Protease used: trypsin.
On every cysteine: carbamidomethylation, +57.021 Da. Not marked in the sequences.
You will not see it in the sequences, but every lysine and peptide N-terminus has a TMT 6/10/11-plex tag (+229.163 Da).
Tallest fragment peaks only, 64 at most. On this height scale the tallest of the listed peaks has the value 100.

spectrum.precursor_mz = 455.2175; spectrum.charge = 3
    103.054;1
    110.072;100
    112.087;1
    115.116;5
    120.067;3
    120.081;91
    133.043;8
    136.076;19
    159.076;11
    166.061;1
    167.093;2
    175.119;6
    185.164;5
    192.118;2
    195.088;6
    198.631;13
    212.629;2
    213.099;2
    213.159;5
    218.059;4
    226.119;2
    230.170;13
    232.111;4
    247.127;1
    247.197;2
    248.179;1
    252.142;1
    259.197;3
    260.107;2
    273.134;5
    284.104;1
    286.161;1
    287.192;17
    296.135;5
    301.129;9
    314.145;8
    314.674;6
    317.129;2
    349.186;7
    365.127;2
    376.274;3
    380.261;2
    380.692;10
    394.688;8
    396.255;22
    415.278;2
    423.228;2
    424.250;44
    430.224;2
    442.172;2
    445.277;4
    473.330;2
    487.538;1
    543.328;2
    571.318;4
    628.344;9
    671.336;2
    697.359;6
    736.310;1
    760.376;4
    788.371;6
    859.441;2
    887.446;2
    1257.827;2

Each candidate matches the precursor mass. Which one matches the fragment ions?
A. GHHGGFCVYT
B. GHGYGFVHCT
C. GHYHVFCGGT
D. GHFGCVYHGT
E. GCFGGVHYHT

D: GHFGCVYHGT.

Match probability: 0.98
Annotation: 110.07 (immonium H), 120.08 (immonium F), 424.25 (b2), 396.26 (a2), 136.08 (immonium Y), 287.19 (b1), 230.17 (whole tag), 159.08 (y2-H2O), 628.34 (b4), 301.13 (int. YH), 314.15 (y3), 133.04 (immonium C(cam)), 394.69 (b5^2+), 195.09 (int. HG), 788.37 (b5), 314.67 (b4^2+), 296.14 (y3-H2O), 273.13 (int. YH-CO), 760.38 (a5), 218.06 (int. GC), 571.32 (b3), 232.11 (int. CV-CO), 259.20 (a1), 120.07 (y1), 167.09 (int. HG-CO), 365.13 (int. FGC), 317.13 (int. GCV), 887.45 (b6), 212.63 (b2^2+), 859.44 (a6), 260.11 (int. CV), 543.33 (a3), 736.31 (y6), 286.16 (b3^2+)